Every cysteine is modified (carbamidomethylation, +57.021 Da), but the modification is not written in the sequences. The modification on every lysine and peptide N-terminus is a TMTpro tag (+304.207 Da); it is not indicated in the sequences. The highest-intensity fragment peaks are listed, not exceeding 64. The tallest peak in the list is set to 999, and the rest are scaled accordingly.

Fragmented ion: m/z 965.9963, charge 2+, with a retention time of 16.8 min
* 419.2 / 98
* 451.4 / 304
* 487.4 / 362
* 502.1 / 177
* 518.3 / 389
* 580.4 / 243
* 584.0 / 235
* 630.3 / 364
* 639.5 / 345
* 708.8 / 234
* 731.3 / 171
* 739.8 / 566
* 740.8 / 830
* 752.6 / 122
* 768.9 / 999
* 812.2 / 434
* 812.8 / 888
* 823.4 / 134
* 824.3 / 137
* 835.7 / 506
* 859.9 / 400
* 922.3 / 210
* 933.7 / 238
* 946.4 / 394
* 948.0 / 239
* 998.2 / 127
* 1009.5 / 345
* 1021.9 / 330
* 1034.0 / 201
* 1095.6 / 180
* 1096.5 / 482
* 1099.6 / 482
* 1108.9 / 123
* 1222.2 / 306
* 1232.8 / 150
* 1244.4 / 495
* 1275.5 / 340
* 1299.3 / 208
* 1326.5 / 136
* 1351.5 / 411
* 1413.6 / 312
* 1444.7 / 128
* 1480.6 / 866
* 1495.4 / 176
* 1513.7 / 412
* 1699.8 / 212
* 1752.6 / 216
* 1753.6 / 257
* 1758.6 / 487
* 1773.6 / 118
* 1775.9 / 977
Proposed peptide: NVSTESGENEEK - 0.99
Monoisotopic mass: 1929.9777 Da | Organism: Mus musculus | Neutral mass: 1929.978 Da | Order not shown by the fragments: T4-E5, G7-E8, N9-E10
Peaks accounted for: 1480.6 (b11), 1096.5 (y7), 1351.5 (b10), 518.3 (b2), 1009.5 (y6), 1413.6 (y10), 451.4 (y1), 580.4 (y2), 1326.5 (y9), 823.4 (y4), 419.2 (b1)

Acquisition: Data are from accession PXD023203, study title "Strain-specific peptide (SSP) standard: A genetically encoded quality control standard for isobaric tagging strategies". The sample material stems from Mus musculus. A TMTpro 16-plex reference sample built from liver proteomes of eight genetically divergent mouse strains serves as a standard to measure reporter-ion interference, using peptides carrying strain-specific missense variants. The same mixed standard was injected in triplicate with three acquisition methods (high-resolution MS2, SPS-MS3, real-time-search MS3), each with and without FAIMS ion mobility. The sample: material: liver; mixed channels: liver from 8 mouse strains (129S1/SvImJ, A/J, C57BL/6J, CAST/EiJ, NOD/ShiLtJ, NZO/HlLtJ, PWK/PhJ, WSB/EiJ). The sample was digested using trypsin. Acquired on Orbitrap Eclipse with CID. Fragment masses are of low resolution, good to about 0.5 m/z.